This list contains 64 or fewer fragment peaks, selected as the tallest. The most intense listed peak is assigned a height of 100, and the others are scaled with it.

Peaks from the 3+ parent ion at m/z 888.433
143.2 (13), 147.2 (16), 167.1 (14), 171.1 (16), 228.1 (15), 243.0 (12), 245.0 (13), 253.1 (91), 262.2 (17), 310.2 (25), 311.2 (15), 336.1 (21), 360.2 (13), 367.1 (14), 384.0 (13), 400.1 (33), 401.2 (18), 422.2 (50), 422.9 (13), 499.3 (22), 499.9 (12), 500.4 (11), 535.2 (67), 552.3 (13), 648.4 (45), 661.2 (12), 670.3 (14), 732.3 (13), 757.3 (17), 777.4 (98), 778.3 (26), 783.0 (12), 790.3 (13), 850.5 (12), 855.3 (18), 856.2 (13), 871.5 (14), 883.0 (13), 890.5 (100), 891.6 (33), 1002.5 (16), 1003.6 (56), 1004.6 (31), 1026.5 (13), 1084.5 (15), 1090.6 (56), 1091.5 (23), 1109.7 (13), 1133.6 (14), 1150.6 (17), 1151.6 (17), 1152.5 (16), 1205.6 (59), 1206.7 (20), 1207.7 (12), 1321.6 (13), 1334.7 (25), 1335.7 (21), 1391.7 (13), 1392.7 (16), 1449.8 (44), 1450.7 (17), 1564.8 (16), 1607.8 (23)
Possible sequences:
#1 DHM[+15.9949]VLLEFVTAAGITH[+57.0215]GMDELYK | low, 60%
#2 DHM[+15.9949]VLLEFVTAAGITHGM[+57.0215]DELYK | very low, 5%
#3 something unlisted | very low, 35%
The site of the modification is ambiguous.
Neutral mass: 2662.277 Da
Ion assignments for the first candidate: 253.1 (b2), 535.2 (y4-NH3), 400.1 (b3), 310.2 (y2), 499.3 (b4), 855.3 (y7), 757.3 (b14^2), 1150.6 (y9), 147.2 (y1), 1026.5 (y18^2), 1391.7 (y12), 552.3 (y4), 732.3 (y13^2), 661.2 (y11^2), 850.5 (y22^3)

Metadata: Organism: Arabidopsis thaliana. Sample details: material: seedlings (2-week-old); extract: anti-GFP immunoprecipitate. The protease here was trypsin. The measurements were made on Orbitrap Fusion. Fragment masses are of low resolution, good to about 0.5 m/z.